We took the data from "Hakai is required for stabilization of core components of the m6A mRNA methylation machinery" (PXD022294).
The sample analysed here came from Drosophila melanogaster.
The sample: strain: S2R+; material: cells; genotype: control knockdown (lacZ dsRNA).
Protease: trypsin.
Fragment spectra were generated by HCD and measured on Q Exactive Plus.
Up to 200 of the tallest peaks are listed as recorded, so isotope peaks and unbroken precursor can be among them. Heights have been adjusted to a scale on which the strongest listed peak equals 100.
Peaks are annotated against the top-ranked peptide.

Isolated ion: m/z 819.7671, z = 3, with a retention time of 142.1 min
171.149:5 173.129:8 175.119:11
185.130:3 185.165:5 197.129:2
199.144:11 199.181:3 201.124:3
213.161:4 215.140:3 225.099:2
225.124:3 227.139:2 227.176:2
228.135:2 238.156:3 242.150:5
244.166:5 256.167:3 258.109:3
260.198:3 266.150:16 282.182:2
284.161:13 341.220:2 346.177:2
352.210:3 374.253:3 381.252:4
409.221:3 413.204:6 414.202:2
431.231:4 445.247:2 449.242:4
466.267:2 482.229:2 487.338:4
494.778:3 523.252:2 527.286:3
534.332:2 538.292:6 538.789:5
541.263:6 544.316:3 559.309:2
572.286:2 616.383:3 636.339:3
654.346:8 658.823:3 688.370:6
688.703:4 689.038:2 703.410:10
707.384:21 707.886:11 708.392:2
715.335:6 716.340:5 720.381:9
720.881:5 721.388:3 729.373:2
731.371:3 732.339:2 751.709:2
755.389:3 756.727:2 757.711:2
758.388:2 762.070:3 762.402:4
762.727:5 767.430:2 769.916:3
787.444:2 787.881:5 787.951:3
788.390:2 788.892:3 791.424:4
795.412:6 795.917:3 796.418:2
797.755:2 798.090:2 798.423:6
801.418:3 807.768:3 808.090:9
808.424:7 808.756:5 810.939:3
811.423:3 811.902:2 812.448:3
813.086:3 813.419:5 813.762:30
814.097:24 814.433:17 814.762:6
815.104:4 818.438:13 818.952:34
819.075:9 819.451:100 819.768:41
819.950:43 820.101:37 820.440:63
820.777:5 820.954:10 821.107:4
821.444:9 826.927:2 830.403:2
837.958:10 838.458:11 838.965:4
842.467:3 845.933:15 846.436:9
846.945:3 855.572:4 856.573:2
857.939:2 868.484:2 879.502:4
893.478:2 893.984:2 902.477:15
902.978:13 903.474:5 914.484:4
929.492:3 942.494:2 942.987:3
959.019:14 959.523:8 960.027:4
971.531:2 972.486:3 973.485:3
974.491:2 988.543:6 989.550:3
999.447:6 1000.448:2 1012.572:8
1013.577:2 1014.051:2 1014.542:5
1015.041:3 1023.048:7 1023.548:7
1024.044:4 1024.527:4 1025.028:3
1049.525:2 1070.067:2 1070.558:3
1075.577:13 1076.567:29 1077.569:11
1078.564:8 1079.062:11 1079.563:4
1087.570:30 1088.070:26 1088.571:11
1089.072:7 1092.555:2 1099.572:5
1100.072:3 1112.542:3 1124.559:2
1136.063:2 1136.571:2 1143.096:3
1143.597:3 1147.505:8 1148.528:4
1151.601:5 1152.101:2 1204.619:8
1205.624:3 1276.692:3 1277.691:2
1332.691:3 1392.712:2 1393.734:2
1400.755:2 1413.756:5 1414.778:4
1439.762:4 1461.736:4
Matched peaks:
175.119 → y1 +R
374.253 → y3 +AK
487.338 → y4 +L
616.383 → y5 +E
703.410 → y6 +S
352.210 → y6++
466.267 → y8++ +LD
988.543 → y9 +G
494.778 → y9++
1075.577 → y10 +S
538.292 → y10++
1204.619 → y11 +E
731.371 → y13++ +EQ
795.412 → y14++ +K
845.933 → y15++ +T
902.477 → y16++ +L
959.019 → y17++ +L
1023.048 → y18++ +Q
1087.570 → y19++ +E
1151.601 → y20++ +Q
284.161 → b2 +(+42.01)-LQ
413.204 → b3 +E
541.263 → b4 +Q
654.346 → b5 +L
767.430 → b6 +L
868.484 → b7 +T
801.418 → y7-NH3
893.478 → y16-H2O++
1014.051 → y18-H2O++
1014.542 → y18-NH3++
1143.096 → y20-NH3++
266.150 → b2-H2O
523.252 → b4-H2O
636.339 → b5-H2O
811.423 → b14-H2O++
256.167 → a2
813.762 → prec-H2O+++
819.768 → prec+++
185.130 → int LA
197.129 → int LT-H2O
199.181 → int LL-CO
215.140 → int LT
227.176 → int LL
242.150 → int QL
258.109 → int QE
538.789 → y10++ M+1
795.917 → y14++ M+1
796.418 → y14++ M+2
814.097 → prec-H2O+++ M+1
814.433 → prec-H2O+++ M+2
814.762 → prec-H2O+++ M+3
820.101 → prec+++ M+1
820.440 → prec+++ M+2
820.777 → prec+++ M+3
846.436 → y15++ M+1
846.945 → y15++ M+2
893.984 → y16-H2O++ M+1
902.978 → y16++ M+1
903.474 → y16++ M+2
959.523 → y17++ M+1
960.027 → y17++ M+2
989.550 → y9 M+1
1015.041 → y18-NH3++ M+1
1023.548 → y18++ M+1
1024.044 → y18++ M+2
1088.070 → y19++ M+1
1088.571 → y19++ M+2
1089.072 → y19++ M+3
1143.597 → y20-NH3++ M+1
1152.101 → y20++ M+1
1205.624 → y11 M+1
Suggested sequence: (+42.01)-LQEQLLTKEQESGLDSELAKR
Posterior probability: 80%
Not ruled out: anything else 20%
Neutral mass: 2456.279 Da